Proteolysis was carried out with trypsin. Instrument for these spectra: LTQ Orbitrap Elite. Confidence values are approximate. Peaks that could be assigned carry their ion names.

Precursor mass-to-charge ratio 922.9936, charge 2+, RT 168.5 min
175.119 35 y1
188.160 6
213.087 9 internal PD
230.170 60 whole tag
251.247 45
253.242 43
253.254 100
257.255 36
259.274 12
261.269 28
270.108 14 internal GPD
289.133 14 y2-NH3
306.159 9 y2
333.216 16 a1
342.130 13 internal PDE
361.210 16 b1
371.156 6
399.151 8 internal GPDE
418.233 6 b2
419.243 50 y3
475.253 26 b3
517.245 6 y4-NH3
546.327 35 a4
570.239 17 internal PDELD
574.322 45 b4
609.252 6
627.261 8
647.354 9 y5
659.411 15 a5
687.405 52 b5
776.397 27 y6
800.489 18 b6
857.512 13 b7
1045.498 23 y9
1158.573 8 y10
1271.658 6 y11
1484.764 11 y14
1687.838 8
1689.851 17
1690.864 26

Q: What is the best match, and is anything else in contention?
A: [+229.1629]-MGGVLIGPDELDIMR (prob. 99%)

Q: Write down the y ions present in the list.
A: y1, y2, y3, y5, y6, y9, y10, y11 and y14.

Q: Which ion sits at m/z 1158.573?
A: It is y10 at m/z 1158.573: the last 10 residues (IGPDELDIMR), charge 1+.

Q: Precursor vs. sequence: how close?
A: Calc. m/z 922.9942, error -0.7 ppm.